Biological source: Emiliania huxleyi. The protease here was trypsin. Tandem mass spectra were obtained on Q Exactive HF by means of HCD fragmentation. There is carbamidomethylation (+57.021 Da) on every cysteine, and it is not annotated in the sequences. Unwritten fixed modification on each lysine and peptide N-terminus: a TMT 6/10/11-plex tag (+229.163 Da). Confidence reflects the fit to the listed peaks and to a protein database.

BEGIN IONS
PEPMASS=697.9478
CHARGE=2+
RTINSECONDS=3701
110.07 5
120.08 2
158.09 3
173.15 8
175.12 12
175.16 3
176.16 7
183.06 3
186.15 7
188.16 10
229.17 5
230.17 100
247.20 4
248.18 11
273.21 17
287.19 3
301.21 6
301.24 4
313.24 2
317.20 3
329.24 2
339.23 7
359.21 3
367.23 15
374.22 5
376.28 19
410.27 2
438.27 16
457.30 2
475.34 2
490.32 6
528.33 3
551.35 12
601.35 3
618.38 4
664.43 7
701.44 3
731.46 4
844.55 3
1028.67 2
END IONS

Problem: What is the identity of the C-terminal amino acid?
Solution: Lysine, written K.

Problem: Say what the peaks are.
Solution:
- 376.28: y1
- 490.32: y2
- 618.38: y3
- 731.46: y4
- 844.55: y5
- 1028.67: y7
- 367.23: b1
- 438.27: b2
- 551.35: b3
- 664.43: b4
- 601.35: y3-NH3
- 339.23: a1
- 410.27: a2
- 110.07: Imm-H
- 230.17: intact tag

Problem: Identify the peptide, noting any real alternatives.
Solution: {"HALILQNK": "99%"}

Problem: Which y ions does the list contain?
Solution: y1, y2, y3, y4, y5 and y7.

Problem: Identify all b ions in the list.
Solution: b1, b2, b3 and b4.

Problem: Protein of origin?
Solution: Uncharacterized protein (EMIHUDRAFT_440893, R1FQN2), residues 426 to 433 (not unique: other genes encoding it, 1).